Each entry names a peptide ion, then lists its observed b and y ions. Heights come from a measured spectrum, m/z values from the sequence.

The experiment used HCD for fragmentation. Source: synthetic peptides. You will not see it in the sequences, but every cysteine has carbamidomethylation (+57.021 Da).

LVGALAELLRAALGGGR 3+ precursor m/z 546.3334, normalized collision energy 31
- 213.160  10 (b2)
- 270.181  3 (b3)
- 341.218  2 (b4)
- 346.183  1 (y4)
- 492.309  2 (y10 2+)
- 556.830  3 (y11 2+)
- 592.349  13 (y12 2+)
- 648.891  12 (y13 2+)
- 684.410  5 (y14 2+)
- 712.920  100 (y15 2+)
- 762.454  9 (y16 2+)

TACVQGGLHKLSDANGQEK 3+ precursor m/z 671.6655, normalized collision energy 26
- 147.113  2 (y1)
- 173.092  27 (b2)
- 333.123  18 (b3)
- 432.191  8 (b4)
- 526.769  8 (b10 2+)
- 545.280  8 (y10 2+)
- 560.250  2 (b5)
- 583.311  10 (b11 2+)
- 613.810  8 (y11 2+)
- 626.827  2 (b12 2+)
- 646.315  8 (y6)
- 684.340  5 (b13 2+)
- 698.863  5 (y13 2+)
- 727.373  38 (y14 2+)
- 761.342  8 (y7)
- 791.403  65 (y15 2+)
- 840.937  67 (y16 2+)
- 848.374  18 (y8)
- 920.952  100 (y17 2+)
- 956.471  8 (y18 2+)
- 961.458  12 (y9)

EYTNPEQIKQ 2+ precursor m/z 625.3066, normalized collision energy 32
- 147.076  26 (y1)
- 275.171  51 (y2)
- 293.113  20 (b2)
- 371.708  18 (y6 2+)
- 388.255  13 (y3)
- 394.161  9 (b3)
- 516.314  10 (y4)
- 645.357  7 (y5)
- 742.409  100 (y6)
- 856.452  20 (y7)
- 957.500  32 (y8)

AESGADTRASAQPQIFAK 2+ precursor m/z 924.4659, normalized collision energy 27
- 147.113  13 (y1)
- 201.087  5 (b2)
- 218.150  26 (y2)
- 288.119  4 (b3)
- 365.218  49 (y3)
- 478.302  14 (y4)
- 531.205  9 (b6)
- 573.263  9 (b12 2+)
- 621.789  7 (b13 2+)
- 659.367  75 (y12 2+)
- 685.818  39 (b14 2+)
- 703.414  53 (y6)
- 742.360  38 (b15 2+)
- 780.910  4 (y15 2+)
- 788.353  3 (b8)
- 815.895  18 (b16 2+)
- 824.426  39 (y16 2+)
- 831.472  4 (y7)
- 851.413  10 (b17 2+)
- 859.390  4 (b9)
- 888.947  4 (y17 2+)
- 902.509  3 (y8)
- 946.422  9 (b10)
- 1017.460  14 (b11)
- 1060.579  4 (y10)
- 1145.518  100 (b12)
- 1317.727  6 (y12)
- 1370.630  17 (b14)
- 1483.714  30 (b15)
- 1630.782  12 (b16)
- 1701.819  12 (b17)

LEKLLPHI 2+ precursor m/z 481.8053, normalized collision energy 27
- 132.102  19 (y1)
- 243.134  30 (b2)
- 269.161  27 (y2)
- 360.742  45 (y6 2+)
- 366.214  100 (y3)
- 371.229  9 (b3)
- 416.258  46 (b7 2+)
- 425.263  30 (y7 2+)
- 479.298  23 (y4)
- 484.313  17 (b4)
- 592.382  33 (y5)
- 597.397  14 (b5)
- 720.477  47 (y6)
- 831.509  11 (b7)
- 849.519  9 (y7)

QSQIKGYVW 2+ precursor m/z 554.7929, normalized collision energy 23
- 205.097  100 (y1)
- 216.098  5 (b2)
- 304.166  13 (y2)
- 344.156  3 (b3)
- 403.214  2 (b7 2+)
- 452.748  6 (b8 2+)
- 457.241  4 (b4)
- 524.250  2 (y4)
- 652.345  9 (y5)
- 765.429  6 (y6)
- 805.420  7 (b7)
- 893.488  6 (y7)
- 904.489  37 (b8)
- 980.520  3 (y8)

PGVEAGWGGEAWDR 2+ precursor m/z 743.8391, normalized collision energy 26
- 155.081  27 (b2)
- 175.119  21 (y1)
- 254.150  31 (b3)
- 290.146  7 (y2)
- 383.193  49 (b4)
- 454.230  36 (b5)
- 476.225  8 (y3)
- 511.251  14 (b6)
- 547.262  11 (y4)
- 676.305  4 (y5)
- 697.330  24 (b7)
- 733.326  21 (y6)
- 754.352  9 (b8)
- 790.348  80 (y7)
- 940.416  9 (b10)
- 976.427  34 (y8)
- 1011.453  3 (b11)
- 1033.449  100 (y9)
- 1104.486  61 (y10)
- 1233.528  33 (y11)
- 1312.559  10 (b13)
- 1389.618  10 (y13)

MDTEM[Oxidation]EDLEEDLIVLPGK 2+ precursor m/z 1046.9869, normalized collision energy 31
- 147.113  7 (y1)
- 204.134  14 (y2)
- 247.075  7 (b2)
- 301.187  100 (y3)
- 348.122  4 (b3)
- 414.271  34 (y4)
- 477.165  3 (b4)
- 513.340  10 (y5)
- 624.200  3 (b5)
- 626.424  3 (y6)
- 739.508  2 (y7)
- 753.243  2 (b6)
- 854.535  2 (y8)
- 868.270  5 (b7)
- 981.354  3 (b8)
- 983.577  3 (y9)
- 1110.397  2 (b9)
- 1112.620  5 (y10)
- 1225.704  2 (y11)
- 1239.439  1 (b10)
- 1340.731  3 (y12)
- 1354.466  3 (b11)
- 1467.550  2 (b12)
- 1469.773  2 (y13)

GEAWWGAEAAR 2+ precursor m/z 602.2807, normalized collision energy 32
- 175.119  5 (y1)
- 187.071  19 (b2)
- 246.156  2 (y2)
- 258.108  11 (b3)
- 317.193  8 (y3)
- 380.690  2 (y7 2+)
- 444.188  12 (b4)
- 446.236  5 (y4)
- 473.730  3 (y8 2+)
- 517.273  8 (y5)
- 574.294  90 (y6)
- 630.267  3 (b5)
- 760.374  100 (y7)
- 946.453  16 (y8)
- 1017.490  10 (y9)

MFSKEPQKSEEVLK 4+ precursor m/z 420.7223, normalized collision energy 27
- 147.113  22 (y1)
- 260.197  11 (y2)
- 279.116  4 (b2)
- 352.695  1 (y6 2+)
- 353.201  8 (y9 3+)
- 359.265  5 (y3)
- 438.914  5 (y11 3+)
- 467.924  52 (y12 3+)
- 474.231  4 (b12 3+)
- 488.308  6 (y4)
- 494.243  1 (b4)
- 516.947  100 (y13 3+)
- 529.298  49 (y9 2+)
- 532.266  1 (b9 2+)
- 593.819  10 (y10 2+)
- 596.787  1 (b10 2+)
- 617.350  6 (y5)
- 623.286  1 (b5)
- 657.867  20 (y11 2+)
- 661.308  1 (b11 2+)
- 701.383  38 (y12 2+)
- 704.383  23 (y6)
- 710.842  1 (b12 2+)
- 832.477  10 (y7)
- 1057.589  7 (y9)

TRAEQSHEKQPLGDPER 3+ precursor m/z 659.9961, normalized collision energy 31
- 175.119  13 (y1)
- 258.156  1 (b2)
- 392.203  10 (y7 2+)
- 401.214  100 (y3)
- 405.696  13 (b7 2+)
- 458.236  3 (b4)
- 470.218  21 (b8 2+)
- 516.241  1 (y4)
- 520.280  3 (y9 2+)
- 534.265  37 (b9 2+)
- 573.263  10 (y5)
- 584.801  3 (y10 2+)
- 586.294  4 (b5)
- 598.294  73 (b10 2+)
- 646.821  4 (b11 2+)
- 673.326  7 (b6)
- 686.347  6 (y6)
- 703.363  6 (b12 2+)
- 783.400  97 (y7)
- 789.387  51 (b14 2+)
- 810.385  13 (b7)
- 902.435  4 (b16 2+)
- 911.458  16 (y8)
- 939.428  16 (b8)
- 1039.553  7 (y9)
- 1067.523  12 (b9)
- 1168.596  4 (y10)
- 1195.581  9 (b10)

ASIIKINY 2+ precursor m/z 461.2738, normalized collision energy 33
- 159.076  36 (b2)
- 182.081  37 (y1)
- 272.160  9 (b3)
- 296.124  21 (y2)
- 382.239  5 (y6 2+)
- 385.245  7 (b4)
- 409.208  18 (y3)
- 513.340  1 (b5)
- 537.303  74 (y4)
- 626.424  8 (b6)
- 650.387  100 (y5)
- 740.466  5 (b7)
- 763.471  15 (y6)
- 850.503  6 (y7)

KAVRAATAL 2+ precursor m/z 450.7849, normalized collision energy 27
- 132.102  46 (y1)
- 200.139  5 (b2)
- 203.139  32 (y2)
- 299.195  5 (b6 2+)
- 304.187  5 (y3)
- 349.719  29 (b7 2+)
- 385.238  100 (b8 2+)
- 455.309  5 (b4)
- 526.346  3 (b5)
- 597.383  14 (b6)
- 602.362  7 (y6)
- 698.431  20 (b7)
- 701.430  27 (y7)
- 769.468  41 (b8)
- 772.468  66 (y8)

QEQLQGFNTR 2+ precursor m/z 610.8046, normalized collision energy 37
- 175.119  18 (y1)
- 258.108  25 (b2)
- 276.167  13 (y2)
- 386.167  15 (b3)
- 390.210  15 (y3)
- 499.251  1 (b4)
- 537.278  13 (y4)
- 594.299  100 (y5)
- 722.358  80 (y6)
- 835.442  51 (y7)
- 963.501  45 (y8)
- 1092.543  8 (y9)